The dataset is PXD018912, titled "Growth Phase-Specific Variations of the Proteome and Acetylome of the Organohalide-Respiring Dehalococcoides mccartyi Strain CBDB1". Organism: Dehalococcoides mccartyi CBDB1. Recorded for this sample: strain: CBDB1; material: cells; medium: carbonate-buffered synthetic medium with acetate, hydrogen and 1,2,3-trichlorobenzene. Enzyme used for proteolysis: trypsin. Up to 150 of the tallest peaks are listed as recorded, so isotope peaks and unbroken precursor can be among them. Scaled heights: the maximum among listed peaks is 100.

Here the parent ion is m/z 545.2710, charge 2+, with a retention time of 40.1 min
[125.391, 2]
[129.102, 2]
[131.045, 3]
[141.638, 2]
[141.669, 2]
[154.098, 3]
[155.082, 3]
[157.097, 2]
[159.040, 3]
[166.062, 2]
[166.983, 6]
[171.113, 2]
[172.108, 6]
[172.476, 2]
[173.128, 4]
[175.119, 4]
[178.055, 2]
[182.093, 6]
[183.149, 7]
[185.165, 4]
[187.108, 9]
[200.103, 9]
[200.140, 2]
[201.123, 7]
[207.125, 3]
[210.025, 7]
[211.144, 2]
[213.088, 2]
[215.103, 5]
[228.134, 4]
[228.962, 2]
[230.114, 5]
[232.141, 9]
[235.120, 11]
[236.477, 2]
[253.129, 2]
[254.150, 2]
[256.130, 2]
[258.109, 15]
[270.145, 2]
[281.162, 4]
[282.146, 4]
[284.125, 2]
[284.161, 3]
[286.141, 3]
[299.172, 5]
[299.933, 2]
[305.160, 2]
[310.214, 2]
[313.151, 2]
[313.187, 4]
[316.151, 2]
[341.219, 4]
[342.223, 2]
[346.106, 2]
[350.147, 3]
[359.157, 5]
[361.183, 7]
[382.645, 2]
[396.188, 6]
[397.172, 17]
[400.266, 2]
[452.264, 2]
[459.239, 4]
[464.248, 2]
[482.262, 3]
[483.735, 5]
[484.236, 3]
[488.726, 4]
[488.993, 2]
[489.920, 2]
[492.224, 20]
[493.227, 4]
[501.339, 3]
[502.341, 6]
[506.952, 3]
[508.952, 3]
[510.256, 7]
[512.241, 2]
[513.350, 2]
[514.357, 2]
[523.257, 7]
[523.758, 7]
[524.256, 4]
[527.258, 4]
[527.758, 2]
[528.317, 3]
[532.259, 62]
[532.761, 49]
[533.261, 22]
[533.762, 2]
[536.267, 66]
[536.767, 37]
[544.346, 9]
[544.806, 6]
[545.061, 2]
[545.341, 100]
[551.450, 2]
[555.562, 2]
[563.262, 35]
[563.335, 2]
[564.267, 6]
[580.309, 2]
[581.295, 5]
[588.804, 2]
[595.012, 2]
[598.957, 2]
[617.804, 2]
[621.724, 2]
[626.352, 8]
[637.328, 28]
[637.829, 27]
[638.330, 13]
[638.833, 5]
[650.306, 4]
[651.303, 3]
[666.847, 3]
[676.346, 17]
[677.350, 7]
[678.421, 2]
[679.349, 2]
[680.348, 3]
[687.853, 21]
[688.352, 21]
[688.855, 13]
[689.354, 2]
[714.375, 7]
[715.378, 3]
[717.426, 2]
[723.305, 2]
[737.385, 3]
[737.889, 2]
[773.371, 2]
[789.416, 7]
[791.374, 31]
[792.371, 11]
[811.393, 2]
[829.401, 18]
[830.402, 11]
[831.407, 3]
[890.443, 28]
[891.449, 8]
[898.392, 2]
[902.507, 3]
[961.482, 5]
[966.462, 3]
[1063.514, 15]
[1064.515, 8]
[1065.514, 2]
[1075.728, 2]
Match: QAVDLAMEGR (0.99)
Mods: none
Elemental formula: C44H76N14O16S
Mass error: -0.9 ppm
Matched intensity: 34%
Cleavages seen: 9 of 9
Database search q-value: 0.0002
Source protein: TPR domain protein (cbdbA1729, A0A916NWA1)
Location: 18-27
Species: Dehalococcoides mccartyi
Stretches of unproven order: none
Marked peaks:
536.267: parent-H2O++
536.767: parent-H2O++ isotope
563.262: y5+
791.374: y7+
890.443: y8+
492.224: y4+
676.346: y6+
397.172: b4-NH3+
792.371: y7+ isotope
200.103: b2+
232.141: y2+
187.108: int. VD-CO
891.449: y8+ isotope
361.183: y3+
677.350: y6+ isotope
510.256: b5-NH3+
172.108: a2+
182.093: b2-H2O+
564.267: y5+ isotope
396.188: y7++
215.103: int. VD
299.172: b3+
961.482: y9+
581.295: b6-NH3+
282.146: b3-NH3+
175.119: y1+
493.227: y4+ isotope
281.162: b3-H2O+
286.141: int. AVD
580.309: b6-H2O+
898.392: b9-NH3+
171.113: int. AV